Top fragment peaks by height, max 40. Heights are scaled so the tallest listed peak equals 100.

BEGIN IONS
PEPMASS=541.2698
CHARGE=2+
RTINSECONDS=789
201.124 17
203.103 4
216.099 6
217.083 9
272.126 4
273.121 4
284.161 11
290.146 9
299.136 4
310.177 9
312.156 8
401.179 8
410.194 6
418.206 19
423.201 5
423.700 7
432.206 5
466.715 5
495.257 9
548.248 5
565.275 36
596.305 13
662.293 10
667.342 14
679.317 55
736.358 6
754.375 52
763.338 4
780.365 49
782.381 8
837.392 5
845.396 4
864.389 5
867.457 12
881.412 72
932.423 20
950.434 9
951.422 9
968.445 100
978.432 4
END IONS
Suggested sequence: ISTTNFQDR (prob. 99%)
Modifications: none; Chemical formula: C45H72N14O17; Calculated monoisotopic mass: 1080.5200 Da; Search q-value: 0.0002; Protein match: Carboxypeptidase B-like (LOC113513300, A0A6J3BX79); Organism: Galleria mellonella; Measured neutral mass: 1080.525 Da
Fragment ions:
ion	m/z
y(8)	968.445
y(7)	881.412
y(5)	679.317
y(6)	780.365
y(4)	565.275
y(3)	418.206
b(2)	201.124
b(3)-H2O	284.161
y(5)-NH3	662.293
y(2)	290.146
y(8)-NH3	951.422
y(8)-H2O	950.434
y(3)-NH3	401.179
internal-TN	216.099
y(7)-H2O^2	432.206
y(7)-NH3	864.389
y(4)-NH3	548.248
y(2)-NH3	273.121
internal-TT	203.103
y(6)-NH3	763.338

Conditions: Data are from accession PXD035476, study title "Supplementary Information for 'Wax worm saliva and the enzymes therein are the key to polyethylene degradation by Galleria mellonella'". The origin of the sample is Galleria mellonella. Experimental condition: material: saliva; time: larva; medium: beeswax. Digest: trypsin. Acquisition instrument: Q Exactive HF.